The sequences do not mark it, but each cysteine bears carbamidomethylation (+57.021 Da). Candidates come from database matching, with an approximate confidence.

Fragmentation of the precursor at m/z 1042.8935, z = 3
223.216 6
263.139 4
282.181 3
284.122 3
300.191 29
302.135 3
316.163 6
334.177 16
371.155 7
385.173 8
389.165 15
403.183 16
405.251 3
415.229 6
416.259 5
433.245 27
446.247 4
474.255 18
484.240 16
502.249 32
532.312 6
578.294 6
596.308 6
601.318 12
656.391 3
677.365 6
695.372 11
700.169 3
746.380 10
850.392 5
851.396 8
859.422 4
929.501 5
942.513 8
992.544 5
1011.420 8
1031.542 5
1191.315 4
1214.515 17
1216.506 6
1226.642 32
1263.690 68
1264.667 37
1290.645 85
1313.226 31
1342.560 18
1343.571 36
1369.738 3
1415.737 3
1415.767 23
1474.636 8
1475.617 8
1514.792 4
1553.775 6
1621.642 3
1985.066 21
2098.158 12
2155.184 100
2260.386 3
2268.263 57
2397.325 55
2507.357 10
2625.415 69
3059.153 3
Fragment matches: 282.181 [internal-SLV-H2O], 284.122 [b3-H2O], 300.191 [internal-SLV], 302.135 [b3], 371.155 [b4-H2O], 389.165 [b4], 403.183 [internal-SDSL], 416.259 [y3], 474.255 [a5], 484.240 [b5-H2O], 502.249 [b5], 601.318 [b6], 746.380 [y7], 942.513 [y9-H2O], 1031.542 [y10], 1263.690 [y23++], 1313.226 [y24++], 1369.738 [y25++], 1415.767 [y13], 1985.066 [y18], 2098.158 [y19], 2155.184 [y20], 2268.263 [y21], 2397.325 [y22], 2507.357 [b24-H2O], 2625.415 [y24]
Possible peptides:
* VSDSLVEELGLKNVLDRDLATLSGGELQR 90%
Calculated monoisotopic mass: 3125.6568 Da
Bond coverage: 13 of 28
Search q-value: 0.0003
Organism: Nitrososphaera viennensis
Residues whose order the peaks leave open: V1-D3, K12-D16, R17-L19, A20-L22, S23-E26, L27-R29

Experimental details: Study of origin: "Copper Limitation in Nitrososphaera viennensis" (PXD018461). Species sampled: Nitrososphaera viennensis EN76. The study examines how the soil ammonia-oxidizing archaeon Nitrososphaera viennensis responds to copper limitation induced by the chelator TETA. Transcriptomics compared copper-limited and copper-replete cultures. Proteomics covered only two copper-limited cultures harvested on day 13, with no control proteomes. The sample: strain: EN76; material: cells; treatment: copper limitation (TETA chelator); time: 13 days; extract: TRIzol protein extract. Protein digestion was performed with trypsin. Mass spectrometer: Q Exactive Plus. Processing: isotope clusters collapsed and converted to charge 1; other peaks left as measured.